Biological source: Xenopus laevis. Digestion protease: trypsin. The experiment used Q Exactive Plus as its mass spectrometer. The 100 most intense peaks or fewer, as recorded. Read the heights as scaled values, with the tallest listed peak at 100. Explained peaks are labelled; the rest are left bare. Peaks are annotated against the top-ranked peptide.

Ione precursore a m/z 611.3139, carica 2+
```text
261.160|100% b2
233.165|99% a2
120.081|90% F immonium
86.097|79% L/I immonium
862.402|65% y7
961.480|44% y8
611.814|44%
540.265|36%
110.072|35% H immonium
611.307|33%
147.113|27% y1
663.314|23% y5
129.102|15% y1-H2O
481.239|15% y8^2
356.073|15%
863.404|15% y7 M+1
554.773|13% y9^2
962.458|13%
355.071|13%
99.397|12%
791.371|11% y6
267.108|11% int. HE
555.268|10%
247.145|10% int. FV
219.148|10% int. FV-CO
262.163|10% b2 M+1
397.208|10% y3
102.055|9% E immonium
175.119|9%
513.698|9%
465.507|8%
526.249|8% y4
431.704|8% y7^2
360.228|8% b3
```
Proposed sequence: LFVAQHESYK
Probability: 99%
Mods: none; Calculated mass: 1220.6190 Da; Mass error: -4.7 ppm; Share of listed intensity explained: 78%; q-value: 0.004; Protein's organism: Xenopus laevis; Observed mass: 1220.613 Da